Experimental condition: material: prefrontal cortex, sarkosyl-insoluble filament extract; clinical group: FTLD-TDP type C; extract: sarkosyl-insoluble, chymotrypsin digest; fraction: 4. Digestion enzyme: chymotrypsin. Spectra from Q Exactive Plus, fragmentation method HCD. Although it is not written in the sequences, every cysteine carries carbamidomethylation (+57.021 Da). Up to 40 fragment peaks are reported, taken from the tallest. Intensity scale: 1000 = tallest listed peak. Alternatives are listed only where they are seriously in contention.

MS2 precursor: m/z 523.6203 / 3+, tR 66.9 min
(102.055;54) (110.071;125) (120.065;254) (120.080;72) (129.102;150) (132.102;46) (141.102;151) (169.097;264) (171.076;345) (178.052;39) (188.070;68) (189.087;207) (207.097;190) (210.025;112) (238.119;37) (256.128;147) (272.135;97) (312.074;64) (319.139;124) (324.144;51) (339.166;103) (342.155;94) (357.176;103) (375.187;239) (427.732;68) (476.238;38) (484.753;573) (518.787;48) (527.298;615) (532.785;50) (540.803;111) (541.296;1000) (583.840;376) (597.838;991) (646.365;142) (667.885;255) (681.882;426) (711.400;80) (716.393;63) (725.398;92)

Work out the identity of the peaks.
120.07 → y1 +T
207.10 → y2 +S
375.19 → y4 +PA
272.14 → b2 +RD
427.73 → b8^2+
484.75 → b9^2+ +N
541.30 → b10^2+ +I
597.84 → b11^2+ +I
646.37 → b12^2+ +P
681.88 → b13^2+ +A
725.40 → b14^2+ +S
102.06 → y1-H2O
189.09 → y2-H2O
357.18 → y4-H2O
476.24 → b9-NH3^2+
532.79 → b10-NH3^2+
716.39 → b14-H2O^2+
141.10 → internal PA-CO
169.10 → internal PA
238.12 → internal PAS-H2O
256.13 → internal PAS

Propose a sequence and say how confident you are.
RDGRGALQNIIPAST (0.99)

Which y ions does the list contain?
y1, y2 and y4.

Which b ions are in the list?
b2, b8, b9, b10, b11, b12, b13 and b14.

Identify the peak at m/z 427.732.
The peak at m/z 427.732 comes from b8^2+, that is, the first 8 residues (RDGRGALQ), charge 2+.

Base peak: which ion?
The ion at m/z 541.296 is b10^2+, corresponding to the first 10 residues (RDGRGALQNI), charge 2+.